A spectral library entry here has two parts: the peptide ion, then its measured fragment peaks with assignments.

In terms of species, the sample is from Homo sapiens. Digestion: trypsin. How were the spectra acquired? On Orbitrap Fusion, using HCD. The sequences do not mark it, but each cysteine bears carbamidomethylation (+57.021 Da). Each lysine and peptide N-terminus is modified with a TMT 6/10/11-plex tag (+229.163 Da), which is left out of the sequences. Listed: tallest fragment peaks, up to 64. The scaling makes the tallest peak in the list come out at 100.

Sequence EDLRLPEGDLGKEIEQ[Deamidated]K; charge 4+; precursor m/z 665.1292
120.081 34
136.075 23
175.119 7
183.112 9
184.097 10
188.160 6
195.087 6
212.628 12
226.277 16
230.170 67 cleaved tag
248.180 47
315.259 6
338.178 11
343.253 10
358.227 9
372.218 10 b4^2+
376.277 24 y1
400.219 17
456.336 8
474.239 41 b2
505.318 8 y2
528.305 10
535.301 8
542.300 16
561.633 7
570.967 9
585.381 17
589.969 10
591.849 6
601.834 5
617.381 8 y6^2+
627.832 17 b9^2+
629.369 8
634.359 13 y3
651.383 6
656.375 6
702.428 16 y8^2+
713.442 25
713.881 100
726.395 8 b4-17
728.418 7
728.759 27 y15^3+
747.444 12 y4
773.418 8
781.422 9
786.923 6
787.416 51
788.438 11 y10^2+
828.457 6
829.465 7
833.808 11
834.133 24
839.476 7 b5-17
863.439 11
875.490 7
876.497 15 y5
893.535 12
901.494 12 y12^2+
918.489 5
987.568 7
1015.074 8
1172.647 10
1173.132 6
1173.650 11
Confidence: almost certain